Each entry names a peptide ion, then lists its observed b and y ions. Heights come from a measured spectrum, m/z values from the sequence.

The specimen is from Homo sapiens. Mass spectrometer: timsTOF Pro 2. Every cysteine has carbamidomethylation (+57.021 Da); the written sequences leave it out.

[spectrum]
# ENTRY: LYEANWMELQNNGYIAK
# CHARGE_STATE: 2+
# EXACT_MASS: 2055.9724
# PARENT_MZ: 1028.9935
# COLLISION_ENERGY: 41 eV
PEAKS
[477.234, 32.9] (b4+)
[551.319, 47.6] (y5+)
[777.357, 81.7] (b6+)
[779.405, 67.1] (y7+)
[907.463, 37.8] (y8+)
[908.397, 100.0] (b7+)
[1037.440, 14.6] (b8+)
[1280.630, 54.9] (y11+)
[1466.710, 98.8] (y12+)

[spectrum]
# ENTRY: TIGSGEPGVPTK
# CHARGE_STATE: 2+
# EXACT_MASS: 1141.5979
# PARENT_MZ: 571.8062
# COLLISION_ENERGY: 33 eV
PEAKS
[248.160, 100.0] (y2+)
[345.213, 34.5] (y3+)
[359.193, 51.3] (b4+)
[501.303, 8.0] (y5+)
[598.356, 58.4] (y6+)
[784.420, 8.9] (y8+)
[928.473, 77.9] (y10+)
[1041.557, 23.0] (y11+)

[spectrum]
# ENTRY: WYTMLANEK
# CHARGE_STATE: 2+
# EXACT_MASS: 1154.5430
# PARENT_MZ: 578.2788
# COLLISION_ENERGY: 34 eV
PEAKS
[276.155, 58.1] (y2+)
[350.150, 63.2] (b2+)
[390.198, 44.4] (y3+)
[451.198, 54.7] (b3+)
[461.235, 100.0] (y4+)
[574.320, 49.6] (y5+)
[695.322, 9.4] (b5+)
[705.360, 87.2] (y6+)
[806.408, 21.4] (y7+)
[969.471, 49.6] (y8+)

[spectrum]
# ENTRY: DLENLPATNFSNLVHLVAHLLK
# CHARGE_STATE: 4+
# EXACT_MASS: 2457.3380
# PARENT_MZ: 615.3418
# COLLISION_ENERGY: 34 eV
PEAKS
[260.197, 85.7] (y2+)
[358.161, 70.4] (b3+)
[472.204, 92.9] (b4+)
[515.332, 100.0] (y9++)
[581.377, 46.9] (y5+)
[585.288, 89.8] (b5+)
[680.445, 56.1] (y6+)
[745.946, 66.3] (y13++)
[793.529, 11.2] (y7+)
[853.491, 63.3] (y15++)
[930.588, 46.9] (y8+)
[1029.657, 55.1] (y9+)
[1142.741, 41.8] (y10+)

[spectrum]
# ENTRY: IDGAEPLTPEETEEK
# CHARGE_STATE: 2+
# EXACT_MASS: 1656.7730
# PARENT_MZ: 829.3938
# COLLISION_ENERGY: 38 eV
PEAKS
[286.140, 85.9] (b3+)
[486.219, 37.5] (b5+)
[506.246, 95.3] (y4+)
[635.288, 75.0] (y5+)
[696.356, 87.5] (b7+)
[861.384, 59.4] (y7+)
[962.431, 62.5] (y8+)
[1075.515, 85.9] (y9+)
[1152.542, 17.2] (b11+)
[1172.568, 96.9] (y10+)
[1301.611, 100.0] (y11+)

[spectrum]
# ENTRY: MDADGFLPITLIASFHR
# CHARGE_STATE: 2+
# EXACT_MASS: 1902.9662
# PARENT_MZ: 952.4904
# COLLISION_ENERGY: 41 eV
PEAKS
[318.112, 79.3] (b3+)
[433.139, 60.3] (b4+)
[490.160, 21.4] (b5+)
[546.278, 48.4] (y4+)
[617.315, 44.4] (y5+)
[637.229, 32.5] (b6+)
[730.399, 76.2] (y6+)
[750.313, 73.8] (b7+)
[843.484, 49.2] (y7+)
[944.531, 17.5] (y8+)
[960.450, 34.1] (b9+)
[1154.668, 100.0] (y10+)
[1174.581, 44.4] (b11+)
[1267.752, 22.2] (y11+)
[1414.821, 50.8] (y12+)
[1471.842, 33.3] (y13+)

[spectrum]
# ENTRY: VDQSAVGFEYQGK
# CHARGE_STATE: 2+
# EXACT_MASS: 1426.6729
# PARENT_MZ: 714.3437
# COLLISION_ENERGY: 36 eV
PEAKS
[332.193, 37.3] (y3+)
[343.161, 50.2] (b3+)
[430.193, 9.8] (b4+)
[495.256, 28.9] (y4+)
[501.230, 28.4] (b5+)
[600.299, 29.8] (b6+)
[624.299, 16.0] (y5+)
[657.320, 18.2] (b7+)
[771.367, 30.7] (y6+)
[828.389, 100.0] (y7+)
[927.457, 80.9] (y8+)
[998.494, 26.7] (y9+)
[1085.526, 34.7] (y10+)
[1213.585, 25.8] (y11+)
[1328.612, 26.2] (y12+)

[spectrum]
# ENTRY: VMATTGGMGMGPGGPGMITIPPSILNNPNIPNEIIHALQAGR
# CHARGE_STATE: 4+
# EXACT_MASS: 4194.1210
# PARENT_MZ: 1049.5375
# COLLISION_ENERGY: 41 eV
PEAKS
[504.249, 39.8] (b5+)
[561.270, 49.6] (b6+)
[618.292, 17.7] (b7+)
[659.865, 87.6] (y12++)
[749.332, 100.0] (b8+)
[752.416, 57.5] (y7+)
[806.354, 57.5] (b9+)
[821.955, 60.2] (y15++)
[865.500, 68.2] (y8+)
[937.394, 21.2] (b10+)
[992.540, 36.3] (y18++)
[994.415, 44.2] (b11+)
[1141.124, 66.4] (y21++)
[1148.490, 63.7] (b13+)
[1189.651, 84.1] (y22++)
[1205.511, 43.4] (b14+)
[1359.585, 23.9] (b16+)

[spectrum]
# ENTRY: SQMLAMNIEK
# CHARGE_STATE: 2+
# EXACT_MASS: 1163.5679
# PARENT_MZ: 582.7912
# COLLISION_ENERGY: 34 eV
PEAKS
[216.098, 87.2] (b2+)
[276.155, 64.8] (y2+)
[347.138, 90.4] (b3+)
[389.239, 51.2] (y3+)
[460.222, 8.8] (b4+)
[503.282, 61.6] (y4+)
[531.260, 61.6] (b5+)
[634.323, 50.4] (y5+)
[705.360, 100.0] (y6+)
[818.444, 89.6] (y7+)
[949.485, 92.0] (y8+)

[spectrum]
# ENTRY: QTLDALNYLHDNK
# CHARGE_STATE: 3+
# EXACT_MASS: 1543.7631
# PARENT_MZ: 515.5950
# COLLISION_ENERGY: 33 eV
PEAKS
[261.156, 90.6] (y2+)
[313.666, 100.0] (y5++)
[376.183, 68.8] (y3+)
[458.225, 71.9] (b4+)
[513.242, 71.9] (y4+)
[626.326, 8.6] (y5+)
[756.389, 24.2] (b7+)
[789.389, 35.2] (y6+)
[903.432, 48.4] (y7+)
[1016.516, 53.1] (y8+)
[1087.553, 22.7] (y9+)

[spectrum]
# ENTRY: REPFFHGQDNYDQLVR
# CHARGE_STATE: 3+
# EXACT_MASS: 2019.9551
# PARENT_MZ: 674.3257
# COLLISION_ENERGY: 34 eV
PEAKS
[286.151, 66.5] (b2+)
[407.703, 60.3] (b6++)
[436.214, 100.0] (b7++)
[515.330, 90.0] (y4+)
[530.272, 54.1] (b4+)
[557.757, 42.2] (b9++)
[614.778, 49.7] (b10++)
[630.357, 15.5] (y5+)
[672.818, 45.3] (y11++)
[677.341, 51.6] (b5+)
[753.823, 19.3] (b12++)
[793.420, 32.9] (y6+)
[814.399, 30.4] (b6+)
[868.413, 33.5] (y14++)
[907.463, 36.0] (y7+)
[932.934, 39.1] (y15++)
[1022.490, 21.1] (y8+)
[1150.549, 33.5] (y9+)
[1207.570, 21.1] (y10+)

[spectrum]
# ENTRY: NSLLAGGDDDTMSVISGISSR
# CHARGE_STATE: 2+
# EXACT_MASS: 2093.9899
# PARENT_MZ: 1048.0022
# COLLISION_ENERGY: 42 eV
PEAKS
[315.166, 48.2] (b3+)
[349.183, 65.7] (y3+)
[428.250, 49.6] (b4+)
[499.287, 57.7] (b5+)
[519.289, 52.5] (y5+)
[556.309, 48.9] (b6+)
[606.321, 56.2] (y6+)
[719.405, 100.0] (y7+)
[728.357, 27.0] (b8+)
[818.473, 42.3] (y8+)
[843.384, 54.0] (b9+)
[905.505, 25.5] (y9+)
[958.411, 41.6] (b10+)
[1036.546, 47.4] (y10+)
[1059.459, 26.3] (b11+)
[1137.593, 23.4] (y11+)
[1190.499, 14.6] (b12+)
[1252.620, 54.7] (y12+)
[1277.531, 27.0] (b13+)
[1367.647, 26.3] (y13+)
[1489.684, 48.9] (b15+)
[1576.716, 37.2] (b16+)
[1596.717, 13.9] (y16+)
[1667.754, 33.6] (y17+)

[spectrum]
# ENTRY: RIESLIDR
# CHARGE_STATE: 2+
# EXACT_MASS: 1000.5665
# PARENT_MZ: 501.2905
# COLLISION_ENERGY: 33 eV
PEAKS
[399.235, 30.5] (b3+)
[486.267, 78.6] (b4+)
[516.314, 36.6] (y4+)
[599.351, 74.8] (b5+)
[603.346, 100.0] (y5+)
[712.435, 33.6] (b6+)
[732.389, 84.7] (y6+)
[827.462, 30.5] (b7+)
[845.473, 9.2] (y7+)